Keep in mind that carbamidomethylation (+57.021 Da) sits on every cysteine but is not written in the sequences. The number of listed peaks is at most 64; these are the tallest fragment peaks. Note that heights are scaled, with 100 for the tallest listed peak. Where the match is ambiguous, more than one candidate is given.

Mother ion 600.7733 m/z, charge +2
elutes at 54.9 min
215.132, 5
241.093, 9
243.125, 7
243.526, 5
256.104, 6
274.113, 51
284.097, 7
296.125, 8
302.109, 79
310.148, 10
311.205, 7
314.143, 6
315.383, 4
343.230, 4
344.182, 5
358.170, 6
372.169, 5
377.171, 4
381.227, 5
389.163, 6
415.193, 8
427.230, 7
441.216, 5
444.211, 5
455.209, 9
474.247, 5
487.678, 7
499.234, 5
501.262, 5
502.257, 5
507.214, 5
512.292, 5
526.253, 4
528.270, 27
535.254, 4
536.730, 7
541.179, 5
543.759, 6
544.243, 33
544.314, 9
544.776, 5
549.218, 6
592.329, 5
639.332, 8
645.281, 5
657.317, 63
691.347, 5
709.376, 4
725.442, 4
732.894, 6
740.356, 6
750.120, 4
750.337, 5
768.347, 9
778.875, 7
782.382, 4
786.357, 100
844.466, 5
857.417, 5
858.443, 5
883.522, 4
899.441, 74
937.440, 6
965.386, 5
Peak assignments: y3 = 314.143, y4 = 427.230, y5 = 528.270, y6 = 657.317, y7 = 786.357, y8 = 899.441, b2 = 302.109, b3 = 415.193, b4 = 544.243, y7-H2O = 768.347, y8-H2O++ = 441.216, b2-H2O = 284.097, a2 = 274.113
Peptide call: DWIEETIASH
ID confidence: 99%
Modified residues: none
Monoisotopic mass: 1199.5459 Da
Explained intensity: 62%
Backbone bonds with an ion: 6 of 9
Peptide ends: one end was not made by the enzyme

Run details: Enzyme: trypsin.